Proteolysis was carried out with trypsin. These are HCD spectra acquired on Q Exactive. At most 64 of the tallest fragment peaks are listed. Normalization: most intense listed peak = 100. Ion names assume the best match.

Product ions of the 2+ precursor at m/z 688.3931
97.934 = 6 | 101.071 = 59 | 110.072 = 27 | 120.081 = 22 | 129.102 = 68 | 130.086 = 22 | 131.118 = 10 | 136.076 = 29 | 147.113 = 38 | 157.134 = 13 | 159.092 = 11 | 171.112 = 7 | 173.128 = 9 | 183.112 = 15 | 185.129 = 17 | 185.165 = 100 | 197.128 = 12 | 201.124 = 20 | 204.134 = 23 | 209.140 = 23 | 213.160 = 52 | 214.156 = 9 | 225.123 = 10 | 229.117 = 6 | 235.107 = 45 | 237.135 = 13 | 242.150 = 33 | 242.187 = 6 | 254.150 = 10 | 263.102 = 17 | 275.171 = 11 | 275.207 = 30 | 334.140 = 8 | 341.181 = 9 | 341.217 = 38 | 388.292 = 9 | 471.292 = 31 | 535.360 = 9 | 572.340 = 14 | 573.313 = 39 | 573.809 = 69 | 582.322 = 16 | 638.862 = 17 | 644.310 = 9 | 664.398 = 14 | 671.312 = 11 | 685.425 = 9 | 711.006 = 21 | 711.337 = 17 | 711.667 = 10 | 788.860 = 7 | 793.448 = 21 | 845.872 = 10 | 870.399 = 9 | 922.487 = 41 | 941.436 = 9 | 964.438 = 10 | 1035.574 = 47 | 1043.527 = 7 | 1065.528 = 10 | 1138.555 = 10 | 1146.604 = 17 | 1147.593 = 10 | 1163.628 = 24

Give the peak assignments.
y1 (147.113) | y2 (275.207) | y3 (388.292) | y4 (535.360) | y5 (664.398) | y6 (793.448) | y7 (922.487) | y8 (1035.574) | y9 (1163.628) | y9++ (582.322) | y10++ (638.862) | b2 (213.160) | b3 (341.217) | y1-H2O (129.102) | y1-NH3 (130.086) | y9-NH3 (1146.604) | y9-H2O++ (573.313) | y9-NH3++ (573.809) | a2 (185.165) | LQ-CO internal (214.156) | LQ internal (242.150) | IK internal (242.187) | Imm-Q (101.071) | Imm-F (120.081)

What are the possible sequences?
VLQLEEEFIKK, 0.99

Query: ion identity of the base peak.
The m/z 185.165 peak is a2, meaning the first 2 residues (VL), charge 1+, minus CO.

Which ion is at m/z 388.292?
Ion: y3. m/z: 388.292. Corresponds to the last 3 residues (IKK), charge 1+.